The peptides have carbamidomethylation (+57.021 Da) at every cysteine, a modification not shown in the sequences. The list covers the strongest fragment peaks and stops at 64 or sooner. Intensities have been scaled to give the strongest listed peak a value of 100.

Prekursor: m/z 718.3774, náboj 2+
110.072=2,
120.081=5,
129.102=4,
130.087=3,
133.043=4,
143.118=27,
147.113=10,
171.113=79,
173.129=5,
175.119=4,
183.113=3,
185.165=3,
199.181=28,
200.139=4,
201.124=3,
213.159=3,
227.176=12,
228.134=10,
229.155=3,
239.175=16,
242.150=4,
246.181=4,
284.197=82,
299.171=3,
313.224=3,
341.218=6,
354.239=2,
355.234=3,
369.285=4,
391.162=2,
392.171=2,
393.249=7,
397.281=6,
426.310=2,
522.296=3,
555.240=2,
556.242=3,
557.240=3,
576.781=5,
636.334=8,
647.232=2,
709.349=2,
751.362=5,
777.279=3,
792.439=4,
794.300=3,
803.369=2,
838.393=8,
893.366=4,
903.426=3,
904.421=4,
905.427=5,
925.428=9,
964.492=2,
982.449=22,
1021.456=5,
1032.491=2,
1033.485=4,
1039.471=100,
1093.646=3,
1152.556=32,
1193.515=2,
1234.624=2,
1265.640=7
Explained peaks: 147.11 -> y1, 246.18 -> y2, 393.25 -> y3, 522.30 -> y4, 636.33 -> y5, 751.36 -> y6, 838.39 -> y7, 925.43 -> y8, 982.45 -> y9, 1039.47 -> y10, 1152.56 -> y11, 576.78 -> y11 2+, 1265.64 -> y12, 171.11 -> b2, 284.20 -> b3, 397.28 -> b4, 129.10 -> y1-H2O, 130.09 -> y1-NH3, 229.16 -> y2-NH3, 1021.46 -> y10-H2O, 143.12 -> a2, 369.29 -> a4, 185.17 -> int(VL-CO), 199.18 -> int(LL-CO), 213.16 -> int(VL), 227.18 -> int(LL), 228.13 -> int(LGG), 341.22 -> int(LLGG), 391.16 -> int(NEF), 120.08 -> imm(F)
Ranking:
* AVLLGGSSDNEFVK - secure
Modifications: none | Elemental formula: C63H102N16O22 | Share of listed intensity explained: 81% | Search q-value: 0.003 | From protein: Alkyl hydroperoxide reductase C (BTH_I2092, Q2SWT3) | Protein's organism: Burkholderia thailandensis | Measured neutral mass: 1434.740 Da | Specificity: one end was not made by the enzyme

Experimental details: Species listed for the study: Homo sapiens and Burkholderia thailandensis. Recorded for this sample: extract: total lysate (input); fraction: gel band 10. The digest was prepared with trypsin. Run on Q Exactive.